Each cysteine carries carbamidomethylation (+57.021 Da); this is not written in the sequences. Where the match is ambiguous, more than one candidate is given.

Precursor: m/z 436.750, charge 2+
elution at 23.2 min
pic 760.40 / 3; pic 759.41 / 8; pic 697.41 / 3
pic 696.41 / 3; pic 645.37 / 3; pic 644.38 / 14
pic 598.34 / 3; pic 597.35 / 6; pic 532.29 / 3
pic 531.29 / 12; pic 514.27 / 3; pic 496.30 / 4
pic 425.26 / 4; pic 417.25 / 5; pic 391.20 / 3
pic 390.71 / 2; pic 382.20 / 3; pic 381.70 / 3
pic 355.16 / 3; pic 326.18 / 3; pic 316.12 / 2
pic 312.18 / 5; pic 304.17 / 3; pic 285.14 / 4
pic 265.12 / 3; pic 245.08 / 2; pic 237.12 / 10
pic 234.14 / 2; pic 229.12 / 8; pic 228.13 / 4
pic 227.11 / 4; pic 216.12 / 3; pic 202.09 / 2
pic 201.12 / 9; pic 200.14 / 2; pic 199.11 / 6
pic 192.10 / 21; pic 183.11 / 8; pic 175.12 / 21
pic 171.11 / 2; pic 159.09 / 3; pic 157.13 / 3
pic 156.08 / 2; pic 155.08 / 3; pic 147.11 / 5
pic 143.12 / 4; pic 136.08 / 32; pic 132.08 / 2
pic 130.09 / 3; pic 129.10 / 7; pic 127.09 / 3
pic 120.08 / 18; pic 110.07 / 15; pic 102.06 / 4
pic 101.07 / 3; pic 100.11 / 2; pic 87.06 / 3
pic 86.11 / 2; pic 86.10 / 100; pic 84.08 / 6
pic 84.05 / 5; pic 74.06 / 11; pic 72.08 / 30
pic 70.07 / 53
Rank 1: LDINLER
Probability: 0.99
Alternatives: -
Mods: none | Formula: C37H65N11O13 | Calculated monoisotopic mass: 871.4763 Da | Matched intensity: 36% | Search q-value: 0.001 | Protein: Coiled-coil domain-containing protein 90B, mitochondrial (CCDC90B, Q9GZT6) | Organism: Homo sapiens | Precursor neutral mass: 871.485 Da
Interpreted peaks: 86.10: imm. L/I | 175.12: y1 | 644.38: y5 | 531.29: y4 | 201.12: a2 | 229.12: b2 | 759.41: y6 | 417.25: y3 | 84.05: imm. E-H2O | 102.06: imm. E | 87.06: imm. N | 304.17: y2 | 514.27: y4-NH3

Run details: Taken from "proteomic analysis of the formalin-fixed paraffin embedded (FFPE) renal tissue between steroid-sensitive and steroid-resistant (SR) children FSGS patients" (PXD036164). Origin (species): Homo sapiens. Recorded for this sample: material: kidney biopsy, formalin-fixed paraffin-embedded; clinical group: focal segmental glomerulosclerosis (children). Proteins were subjected to digestion with trypsin. Fragmentation was carried out by HCD, with Q Exactive HF as the instrument.